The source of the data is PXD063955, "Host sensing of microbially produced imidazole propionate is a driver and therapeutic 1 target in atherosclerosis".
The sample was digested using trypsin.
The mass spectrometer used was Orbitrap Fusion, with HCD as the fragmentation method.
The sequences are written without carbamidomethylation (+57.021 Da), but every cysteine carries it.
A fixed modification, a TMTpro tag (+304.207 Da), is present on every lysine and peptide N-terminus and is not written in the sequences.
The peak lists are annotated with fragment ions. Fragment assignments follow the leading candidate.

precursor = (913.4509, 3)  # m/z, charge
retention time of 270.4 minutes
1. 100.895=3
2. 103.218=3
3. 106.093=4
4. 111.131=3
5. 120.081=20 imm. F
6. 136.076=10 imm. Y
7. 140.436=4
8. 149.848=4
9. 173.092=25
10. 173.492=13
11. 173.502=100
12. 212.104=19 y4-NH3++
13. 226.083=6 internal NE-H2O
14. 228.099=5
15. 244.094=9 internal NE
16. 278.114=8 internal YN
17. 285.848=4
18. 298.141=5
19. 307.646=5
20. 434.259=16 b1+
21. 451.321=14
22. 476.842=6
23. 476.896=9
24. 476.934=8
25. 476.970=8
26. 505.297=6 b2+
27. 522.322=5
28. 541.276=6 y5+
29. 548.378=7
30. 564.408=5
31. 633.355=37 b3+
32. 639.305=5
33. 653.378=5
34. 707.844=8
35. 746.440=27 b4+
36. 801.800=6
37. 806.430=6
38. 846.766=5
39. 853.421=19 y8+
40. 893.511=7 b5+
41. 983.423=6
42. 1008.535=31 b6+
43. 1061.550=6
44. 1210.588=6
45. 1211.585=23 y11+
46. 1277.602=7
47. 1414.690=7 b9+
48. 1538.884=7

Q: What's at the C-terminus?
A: Histidine, H.

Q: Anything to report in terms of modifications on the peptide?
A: Nope.

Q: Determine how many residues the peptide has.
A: 21 residues.

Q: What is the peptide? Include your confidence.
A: EAQIFDYNEIPNFPQSTVQGH
Chance of being right: 0.99

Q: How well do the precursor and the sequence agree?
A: Against the calculated m/z of 913.4509, the error is 0.0 ppm.

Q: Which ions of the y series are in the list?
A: y5, y8 and y11.

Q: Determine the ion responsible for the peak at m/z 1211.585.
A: m/z: 1211.585 | Ion: y11+ | Description: the last 11 residues (PNFPQSTVQGH), charge 1+

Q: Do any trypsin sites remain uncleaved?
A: Missed sites: 0.